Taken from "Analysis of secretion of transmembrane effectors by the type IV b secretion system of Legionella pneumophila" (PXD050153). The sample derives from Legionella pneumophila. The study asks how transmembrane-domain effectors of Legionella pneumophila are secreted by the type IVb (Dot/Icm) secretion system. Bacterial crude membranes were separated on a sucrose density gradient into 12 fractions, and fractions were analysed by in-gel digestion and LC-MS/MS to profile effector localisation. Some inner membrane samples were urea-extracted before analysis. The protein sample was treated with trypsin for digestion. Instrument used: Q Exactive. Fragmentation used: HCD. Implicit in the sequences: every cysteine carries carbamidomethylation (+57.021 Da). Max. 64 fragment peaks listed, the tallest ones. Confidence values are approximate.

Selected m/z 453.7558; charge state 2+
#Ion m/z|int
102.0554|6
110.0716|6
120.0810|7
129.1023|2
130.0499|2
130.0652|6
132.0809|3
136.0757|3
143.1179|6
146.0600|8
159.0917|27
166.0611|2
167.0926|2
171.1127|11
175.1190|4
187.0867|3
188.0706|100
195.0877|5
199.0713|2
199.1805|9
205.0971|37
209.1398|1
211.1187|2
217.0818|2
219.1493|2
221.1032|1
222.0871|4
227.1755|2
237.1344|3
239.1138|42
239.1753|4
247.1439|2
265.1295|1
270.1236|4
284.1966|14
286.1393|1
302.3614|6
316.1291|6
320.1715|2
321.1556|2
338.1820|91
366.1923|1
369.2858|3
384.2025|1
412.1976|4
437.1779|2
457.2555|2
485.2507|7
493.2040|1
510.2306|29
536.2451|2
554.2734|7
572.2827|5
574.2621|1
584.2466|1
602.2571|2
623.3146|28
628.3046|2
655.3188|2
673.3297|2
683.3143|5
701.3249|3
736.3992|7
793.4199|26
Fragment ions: 338.18 (y2), 510.23 (y4), 623.31 (y5), 793.42 (y7), 284.20 (b3), 171.11 (b2), 736.40 (y6), 143.12 (a2), 175.12 (y1), 136.08 (imm Y), 320.17 (y2-H2O), 321.16 (y2-NH3), 493.20 (y4-NH3), 286.14 (int IGD)
Top hit: LGLIGDYR (almost certain)
Modifications: none
Monoisotopic mass: 905.4971 Da
Bond coverage: 6 of 7
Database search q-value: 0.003
Measured neutral mass: 905.497 Da
Termini: one end was not made by the enzyme